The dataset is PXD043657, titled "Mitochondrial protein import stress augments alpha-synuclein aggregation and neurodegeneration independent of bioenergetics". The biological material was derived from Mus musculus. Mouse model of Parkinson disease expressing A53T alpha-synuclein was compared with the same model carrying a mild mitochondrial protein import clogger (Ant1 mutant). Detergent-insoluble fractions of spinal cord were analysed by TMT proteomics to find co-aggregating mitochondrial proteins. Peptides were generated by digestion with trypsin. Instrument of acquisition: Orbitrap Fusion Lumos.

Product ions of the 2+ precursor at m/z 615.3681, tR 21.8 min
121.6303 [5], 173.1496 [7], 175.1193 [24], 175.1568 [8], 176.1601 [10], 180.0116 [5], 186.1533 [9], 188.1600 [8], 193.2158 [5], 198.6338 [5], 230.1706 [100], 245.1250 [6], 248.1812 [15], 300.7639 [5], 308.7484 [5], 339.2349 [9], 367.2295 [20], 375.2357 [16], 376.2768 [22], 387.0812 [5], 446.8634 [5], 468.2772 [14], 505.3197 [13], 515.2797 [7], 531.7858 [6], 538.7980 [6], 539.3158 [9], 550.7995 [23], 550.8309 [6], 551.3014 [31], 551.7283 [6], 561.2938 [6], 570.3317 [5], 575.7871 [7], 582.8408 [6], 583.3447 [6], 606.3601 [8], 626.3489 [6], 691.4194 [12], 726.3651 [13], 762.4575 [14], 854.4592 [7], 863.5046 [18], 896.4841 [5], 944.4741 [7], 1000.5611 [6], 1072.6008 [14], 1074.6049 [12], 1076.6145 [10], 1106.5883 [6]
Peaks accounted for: 376.28 [y(1)], 505.32 [y(2)], 691.42 [y(4)], 762.46 [y(5)], 863.50 [y(6)], 367.23 [b(1)], 468.28 [b(2)], 539.32 [b(3)], 626.35 [b(4)], 854.46 [b(6)], 339.23 [a(1)], 606.36 [precursor-H2O 2+], 230.17 [tag ion]
Potential peptides:
1. (tmt)-HTASVEK(tmt), 99%
Modifications: a TMT 6/10/11-plex tag on the N-terminus and a TMT 6/10/11-plex tag on K7
Mass error: +2.9 ppm
Cleavages seen: 6 of 6
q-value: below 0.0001
Order not shown by the fragments: none